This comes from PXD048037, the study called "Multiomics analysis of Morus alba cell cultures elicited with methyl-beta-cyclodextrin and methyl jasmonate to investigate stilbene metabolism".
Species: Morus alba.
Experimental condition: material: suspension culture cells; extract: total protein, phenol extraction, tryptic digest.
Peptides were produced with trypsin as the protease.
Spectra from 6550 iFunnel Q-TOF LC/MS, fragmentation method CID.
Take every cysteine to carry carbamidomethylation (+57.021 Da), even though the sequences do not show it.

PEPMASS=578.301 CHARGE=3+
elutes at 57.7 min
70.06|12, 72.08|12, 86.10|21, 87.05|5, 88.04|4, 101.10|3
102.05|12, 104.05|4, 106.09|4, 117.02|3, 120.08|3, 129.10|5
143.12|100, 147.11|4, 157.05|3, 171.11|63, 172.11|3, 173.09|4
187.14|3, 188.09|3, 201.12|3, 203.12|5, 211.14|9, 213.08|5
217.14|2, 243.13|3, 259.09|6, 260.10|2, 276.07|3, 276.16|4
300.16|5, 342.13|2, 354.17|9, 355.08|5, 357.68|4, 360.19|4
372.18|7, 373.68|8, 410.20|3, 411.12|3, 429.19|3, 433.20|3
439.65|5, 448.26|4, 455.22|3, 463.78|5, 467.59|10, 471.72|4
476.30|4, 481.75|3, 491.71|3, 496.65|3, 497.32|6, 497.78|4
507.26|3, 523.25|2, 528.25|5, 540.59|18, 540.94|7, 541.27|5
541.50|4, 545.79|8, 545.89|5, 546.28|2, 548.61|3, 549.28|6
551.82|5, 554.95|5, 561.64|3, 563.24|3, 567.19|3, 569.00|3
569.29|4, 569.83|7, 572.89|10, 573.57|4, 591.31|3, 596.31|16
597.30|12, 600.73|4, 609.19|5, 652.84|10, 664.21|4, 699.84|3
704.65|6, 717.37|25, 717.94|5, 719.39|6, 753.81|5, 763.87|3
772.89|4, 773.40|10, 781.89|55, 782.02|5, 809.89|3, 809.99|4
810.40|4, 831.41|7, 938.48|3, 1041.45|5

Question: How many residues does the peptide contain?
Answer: The peptide is 15 residues long.

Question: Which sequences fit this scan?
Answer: AVEELTEELSKVEEK
Estimated confidence: 0.99
Also possible: nothing close

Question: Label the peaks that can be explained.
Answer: 143.12 is a2+, 171.11 is b2+, 781.89 is y13++, 717.37 is y12++, 86.10 is immonium L/I, 596.31 is y10++, 72.08 is immonium V, 102.05 is immonium E, 652.84 is y11++, 354.17 is internal-EEL-H2O, 545.79 is y9++, 372.18 is internal-EEL, 719.39 is y6+, 300.16 is b3+, 276.16 is y2+, 360.19 is y6++, 147.11 is y1+, 772.89 is y13-H2O++, 429.19 is b4+, 243.13 is internal-EL

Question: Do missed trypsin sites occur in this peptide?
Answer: The missed-cleavage count is 1, with no cut after K11.